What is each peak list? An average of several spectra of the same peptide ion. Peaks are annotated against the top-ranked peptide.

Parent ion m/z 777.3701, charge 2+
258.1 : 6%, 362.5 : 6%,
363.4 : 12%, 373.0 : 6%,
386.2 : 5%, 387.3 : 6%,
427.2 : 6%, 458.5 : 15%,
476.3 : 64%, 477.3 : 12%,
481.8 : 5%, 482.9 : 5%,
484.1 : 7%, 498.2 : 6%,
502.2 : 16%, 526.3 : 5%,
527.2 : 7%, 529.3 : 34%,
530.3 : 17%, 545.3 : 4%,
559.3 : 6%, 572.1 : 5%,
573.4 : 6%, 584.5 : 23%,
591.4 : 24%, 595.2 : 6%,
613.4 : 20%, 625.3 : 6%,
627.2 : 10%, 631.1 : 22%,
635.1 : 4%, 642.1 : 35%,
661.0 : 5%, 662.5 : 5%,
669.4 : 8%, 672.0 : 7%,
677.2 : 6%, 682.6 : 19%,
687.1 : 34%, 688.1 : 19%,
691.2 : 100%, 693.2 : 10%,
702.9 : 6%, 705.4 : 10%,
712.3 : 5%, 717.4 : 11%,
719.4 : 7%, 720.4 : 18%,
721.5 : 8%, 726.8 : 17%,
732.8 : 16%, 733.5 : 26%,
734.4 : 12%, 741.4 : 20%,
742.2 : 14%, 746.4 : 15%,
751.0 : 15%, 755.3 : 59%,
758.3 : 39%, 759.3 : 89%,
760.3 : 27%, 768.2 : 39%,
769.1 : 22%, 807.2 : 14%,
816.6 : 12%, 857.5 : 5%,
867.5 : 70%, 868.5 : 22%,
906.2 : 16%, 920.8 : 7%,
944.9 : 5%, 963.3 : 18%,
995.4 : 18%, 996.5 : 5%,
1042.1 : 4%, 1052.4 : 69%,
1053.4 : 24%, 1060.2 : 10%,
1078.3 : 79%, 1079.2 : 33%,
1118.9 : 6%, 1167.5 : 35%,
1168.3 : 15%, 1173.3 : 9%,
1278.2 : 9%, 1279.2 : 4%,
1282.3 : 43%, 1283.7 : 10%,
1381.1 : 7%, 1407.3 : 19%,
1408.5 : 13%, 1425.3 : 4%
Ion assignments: 258.1 is y2-H2O, 387.3 is b4, 476.3 is y4, 477.3 is y4 M+1, 484.1 is b5-H2O, 498.2 is y8²⁺, 502.2 is b5, 559.3 is b6, 584.5 is y10²⁺, 591.4 is y5, 642.1 is y11²⁺, 687.1 is b7, 688.1 is b7 M+1, 691.2 is y12²⁺, 720.4 is y6, 721.5 is y6 M+1, 726.8 is y13²⁺, 768.2 is parent-H2O²⁺, 867.5 is y7, 868.5 is y7 M+1, 963.3 is b9, 995.4 is y8, 996.5 is y8 M+1, 1052.4 is y9, 1053.4 is y9 M+1, 1078.3 is b10, 1079.2 is b10 M+1, 1167.5 is y10, 1168.3 is y10 M+1, 1282.3 is y11
Ranked matches: {"TAVDDGKFEDLSEK": 0.99}
Elemental formula: C66H104N16O27 | Share of listed intensity explained: 52% | Bonds covered: 10 of 13

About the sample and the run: The material is from Schizosaccharomyces pombe. Fragmentation method: CID. MS2 resolution: low (0.5 m/z tolerance).